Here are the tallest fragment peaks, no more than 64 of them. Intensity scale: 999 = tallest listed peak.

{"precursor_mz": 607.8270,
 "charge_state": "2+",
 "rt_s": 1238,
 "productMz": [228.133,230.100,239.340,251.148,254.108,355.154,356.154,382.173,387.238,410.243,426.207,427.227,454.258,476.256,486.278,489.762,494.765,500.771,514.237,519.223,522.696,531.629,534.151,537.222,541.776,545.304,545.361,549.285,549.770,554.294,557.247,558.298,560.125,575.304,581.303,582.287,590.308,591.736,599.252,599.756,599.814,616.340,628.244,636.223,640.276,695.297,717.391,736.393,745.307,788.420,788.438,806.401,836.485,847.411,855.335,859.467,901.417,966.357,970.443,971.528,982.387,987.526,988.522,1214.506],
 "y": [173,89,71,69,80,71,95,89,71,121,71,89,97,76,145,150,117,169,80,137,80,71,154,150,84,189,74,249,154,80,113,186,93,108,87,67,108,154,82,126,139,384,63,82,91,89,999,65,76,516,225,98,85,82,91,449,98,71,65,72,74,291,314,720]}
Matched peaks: {"545.304": "y5", "616.340": "y6", "717.391": "y7", "788.420": "y8", "859.467": "y9", "987.526": "y10", "558.298": "y11^2+", "228.133": "b2", "427.227": "b4", "549.285": "y11-18^2+", "549.770": "y11-17^2+", "581.303": "b6-18", "582.287": "b6-17", "988.522": "y10 13C"}
Rank 1: VQQAATAADLAR - confident
Modified residues: none
Calculated monoisotopic mass: 1213.6415 Da
Matched intensity: 43%
Specificity: one end was not made by the enzyme
Order not fixed by the main ion series: A8-R12

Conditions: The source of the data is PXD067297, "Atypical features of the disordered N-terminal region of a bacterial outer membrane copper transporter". The sample was taken from Caulobacter vibrioides NA1000. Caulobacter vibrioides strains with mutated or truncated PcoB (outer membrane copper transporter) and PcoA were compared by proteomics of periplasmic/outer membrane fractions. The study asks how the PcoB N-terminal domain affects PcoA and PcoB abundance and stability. The sample: strain: NA1000; medium: PYE. Digestion: trypsin. Tandem mass spectra were obtained on timsTOF Pro.